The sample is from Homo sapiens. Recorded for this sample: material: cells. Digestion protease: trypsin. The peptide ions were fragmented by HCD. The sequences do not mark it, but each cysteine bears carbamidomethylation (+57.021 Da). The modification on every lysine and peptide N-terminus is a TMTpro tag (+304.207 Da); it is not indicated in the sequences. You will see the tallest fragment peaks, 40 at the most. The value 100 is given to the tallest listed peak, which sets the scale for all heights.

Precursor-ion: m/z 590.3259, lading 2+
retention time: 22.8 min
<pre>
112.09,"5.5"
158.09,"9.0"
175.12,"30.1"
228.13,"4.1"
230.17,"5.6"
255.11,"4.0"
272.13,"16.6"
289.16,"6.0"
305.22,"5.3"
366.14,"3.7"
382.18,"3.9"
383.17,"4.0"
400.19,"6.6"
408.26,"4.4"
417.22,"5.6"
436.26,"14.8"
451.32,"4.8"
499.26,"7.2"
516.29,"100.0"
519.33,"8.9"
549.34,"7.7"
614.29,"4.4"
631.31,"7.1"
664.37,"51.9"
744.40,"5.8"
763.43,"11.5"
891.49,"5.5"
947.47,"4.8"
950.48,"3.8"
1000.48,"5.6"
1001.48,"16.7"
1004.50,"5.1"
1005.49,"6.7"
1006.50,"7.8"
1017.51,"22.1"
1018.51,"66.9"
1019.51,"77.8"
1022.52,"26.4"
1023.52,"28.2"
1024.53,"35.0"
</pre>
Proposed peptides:
1) MIDVQNR - 0.99
Molecular formula: C43[13C]7H87N13[15N]2O15S; Calculated mass: 1178.6402 Da; Error: -2.5 ppm; Measured neutral mass: 1178.637 Da; Stretches of unproven order: none
What each peak is: 175.12 [y(1)], 289.16 [y(2)], 417.22 [y(3)], 516.29 [y(4)], 631.31 [y(5)], 744.40 [y(6)], 436.26 [b(1)], 549.34 [b(2)], 664.37 [b(3)], 763.43 [b(4)], 891.49 [b(5)], 158.09 [y(1)-NH3], 272.13 [y(2)-NH3], 400.19 [y(3)-NH3], 499.26 [y(4)-NH3], 614.29 [y(5)-NH3], 408.26 [a(1)], 228.13 [internal VQ], 112.09 [imm. R-NH3], 305.22 [tag ion]